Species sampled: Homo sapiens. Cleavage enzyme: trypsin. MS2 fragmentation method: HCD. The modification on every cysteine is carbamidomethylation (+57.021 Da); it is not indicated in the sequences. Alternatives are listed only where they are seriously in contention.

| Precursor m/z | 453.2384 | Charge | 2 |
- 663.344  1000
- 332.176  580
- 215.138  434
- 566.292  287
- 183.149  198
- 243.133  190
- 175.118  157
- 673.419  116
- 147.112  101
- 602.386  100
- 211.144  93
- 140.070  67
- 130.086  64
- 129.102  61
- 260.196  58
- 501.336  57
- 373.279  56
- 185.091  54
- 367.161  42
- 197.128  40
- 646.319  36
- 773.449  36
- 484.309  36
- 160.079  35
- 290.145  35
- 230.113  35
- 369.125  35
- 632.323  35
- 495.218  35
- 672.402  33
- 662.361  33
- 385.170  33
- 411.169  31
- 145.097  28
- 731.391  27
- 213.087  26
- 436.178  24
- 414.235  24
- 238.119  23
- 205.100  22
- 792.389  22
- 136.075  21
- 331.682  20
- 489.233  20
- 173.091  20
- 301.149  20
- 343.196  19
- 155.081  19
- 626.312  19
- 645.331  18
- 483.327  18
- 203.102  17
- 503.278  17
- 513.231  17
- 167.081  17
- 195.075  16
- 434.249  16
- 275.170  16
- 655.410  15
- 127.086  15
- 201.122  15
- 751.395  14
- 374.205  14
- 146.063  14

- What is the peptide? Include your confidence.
  LEPLYN[+0.9840]R, probability 99%

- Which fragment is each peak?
  136.075 → Imm-Y
175.118 → y1
183.149 → internal PL-CO
211.144 → internal PL
215.138 → a2
243.133 → b2
290.145 → y2
332.176 → y5²⁺
374.205 → internal PLY
436.178 → y3-NH3
489.233 → internal PLYN[+0.9840]
566.292 → y4
646.319 → y5-NH3
663.344 → y5
792.389 → y6

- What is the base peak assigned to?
  The ion y5 accounts for m/z 663.344: the last 5 residues (PLYNR), charge 1+.

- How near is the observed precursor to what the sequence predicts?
  By calculation the m/z is 453.2400, which means an error of -3.5 ppm.

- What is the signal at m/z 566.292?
  Identity of m/z 566.292: y4 - the last 4 residues (LYNR), charge 1+.